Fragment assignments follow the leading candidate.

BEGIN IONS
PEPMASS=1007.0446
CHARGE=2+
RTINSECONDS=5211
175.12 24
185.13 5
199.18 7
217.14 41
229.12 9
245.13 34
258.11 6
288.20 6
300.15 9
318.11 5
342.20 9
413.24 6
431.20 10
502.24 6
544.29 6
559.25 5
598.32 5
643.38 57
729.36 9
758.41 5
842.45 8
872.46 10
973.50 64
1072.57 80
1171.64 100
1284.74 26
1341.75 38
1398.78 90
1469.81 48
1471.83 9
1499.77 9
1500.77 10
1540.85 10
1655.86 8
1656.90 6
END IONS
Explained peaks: y1 +R (175.12); y2 +L (288.20); y6 (643.38); y7 +D (758.41); y8 +N (872.46); y9 +T (973.50); y10 +V (1072.57); y11 +V (1171.64); y12 +I (1284.74); y13 +G (1341.75); y14 +G (1398.78); y15 +A (1469.81); y16 +A (1540.85); y17 +D (1655.86); b2 +ML (245.13); b5 +LDA (544.29); b8 +AGG (729.36); b9 +I (842.45); a2 (217.14); AI internal (185.13); LD internal (229.12); DAA internal (258.11); LDA internal (300.15); LLD internal (342.20)
Potential peptides:
1. MLLDAAGGIVVTNDGNAILR: 0.99
Molecular formula: C86H149N25O28S
Theoretical neutral mass: 2012.0725 Da
Matched intensity: 90%
Bond coverage: 15 of 19
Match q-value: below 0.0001
Taxon: Solanum lycopersicum
Measured neutral mass: 2012.075 Da
Residues the ladder does not order: M1-L2, G15-I18

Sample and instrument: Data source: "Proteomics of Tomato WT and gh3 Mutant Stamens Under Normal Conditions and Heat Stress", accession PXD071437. The biological source of the sample is Solanum lycopersicum. Recorded for this sample: strain: Micro-Tom; material: stamens from 10 mm floral buds. The protease here was trypsin. Spectra were acquired on Q Exactive.